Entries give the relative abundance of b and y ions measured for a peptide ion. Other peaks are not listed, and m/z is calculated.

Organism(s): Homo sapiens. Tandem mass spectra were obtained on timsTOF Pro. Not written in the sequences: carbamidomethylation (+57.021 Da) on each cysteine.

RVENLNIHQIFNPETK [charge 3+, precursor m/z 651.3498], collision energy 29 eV
248.160 : 56 = y2;
420.240 : 22 = b7²⁺;
474.256 : 26 = y4;
488.770 : 100 = b8²⁺;
552.799 : 57 = b9²⁺;
557.288 : 54 = y9²⁺;
588.299 : 23 = y5;
609.341 : 28 = b10²⁺;
670.852 : 39 = y11²⁺;
682.875 : 41 = b11²⁺;
726.389 : 25 = b6;
727.394 : 56 = y12²⁺;
735.367 : 34 = y6;
739.897 : 95 = b12²⁺;
839.473 : 36 = b7;
848.451 : 48 = y7;
976.510 : 80 = y8;
1113.569 : 66 = y9;
1364.743 : 38 = b11;
1478.786 : 22 = b12

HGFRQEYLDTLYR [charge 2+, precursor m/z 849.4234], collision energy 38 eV
451.266 : 74 = y3;
552.314 : 21 = y4;
943.488 : 100 = y7;
1072.531 : 49 = y8;
1146.533 : 53 = b9;
1200.589 : 56 = y9

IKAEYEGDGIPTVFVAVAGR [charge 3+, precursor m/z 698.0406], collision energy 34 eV
402.246 : 51 = y4;
442.266 : 56 = b4;
473.283 : 54 = y5;
482.225 : 47 = b9²⁺;
508.798 : 55 = y10²⁺;
572.352 : 100 = y6;
605.329 : 44 = b5;
719.420 : 90 = y7;
734.372 : 62 = b6;
818.488 : 70 = y8;
890.449 : 9 = y17²⁺;
906.420 : 35 = b8;
919.536 : 58 = y9;
963.442 : 55 = b9;
1016.589 : 57 = y10;
1076.526 : 84 = b10;
1274.626 : 17 = b12

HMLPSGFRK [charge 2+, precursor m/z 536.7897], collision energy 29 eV
269.107 : 85 = b2;
382.191 : 36 = b3;
450.282 : 72 = y3;
479.243 : 79 = b4;
594.336 : 13 = y5;
691.389 : 100 = y6;
804.473 : 49 = y7;
935.513 : 54 = y8